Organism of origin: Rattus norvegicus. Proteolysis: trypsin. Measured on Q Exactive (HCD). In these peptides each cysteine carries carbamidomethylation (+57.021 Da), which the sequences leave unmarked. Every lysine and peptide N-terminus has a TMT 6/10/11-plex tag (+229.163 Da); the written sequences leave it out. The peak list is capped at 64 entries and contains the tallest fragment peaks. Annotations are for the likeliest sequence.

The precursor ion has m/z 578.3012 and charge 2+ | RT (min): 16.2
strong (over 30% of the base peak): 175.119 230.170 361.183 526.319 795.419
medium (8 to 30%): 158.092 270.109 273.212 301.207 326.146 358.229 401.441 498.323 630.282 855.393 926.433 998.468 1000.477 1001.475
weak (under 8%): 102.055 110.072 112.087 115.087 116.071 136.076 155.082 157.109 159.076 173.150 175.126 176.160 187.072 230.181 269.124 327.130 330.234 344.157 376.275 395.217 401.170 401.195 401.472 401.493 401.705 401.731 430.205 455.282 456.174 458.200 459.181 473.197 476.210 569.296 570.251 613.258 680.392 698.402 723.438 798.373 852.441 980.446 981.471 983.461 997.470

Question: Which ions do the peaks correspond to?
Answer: y3 = 361.183; intact tag = 230.170; y1 = 175.119; b4 = 526.319; b7 = 795.419; b1 = 301.207; a4 = 498.323; b2 = 358.229; y9 = 855.393; a1 = 273.212; y1-NH3 = 158.092; y6 = 630.282; int(PGD) = 270.109; b6 = 680.392; y8 = 798.373; y6-NH3 = 613.258; immonium R-NH3 = 112.087; y3-NH3 = 344.157; int(PGDG) = 327.130; int(GE-CO) = 159.076; int(GP) = 155.082; int(GE) = 187.072; y1-H2O = 157.109; int(PGDGE) = 456.174; b3 = 455.282; y4 = 476.210; y4-H2O = 458.200; y4-NH3 = 459.181; immonium E = 102.055; b8 = 852.441; a2 = 330.234; precursor-H2O^2 = 569.296

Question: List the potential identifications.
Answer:
* AGPAPGDGER (confidence 0.99)

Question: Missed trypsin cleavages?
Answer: None.

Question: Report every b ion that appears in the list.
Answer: b1, b2, b3, b4, b6, b7 and b8.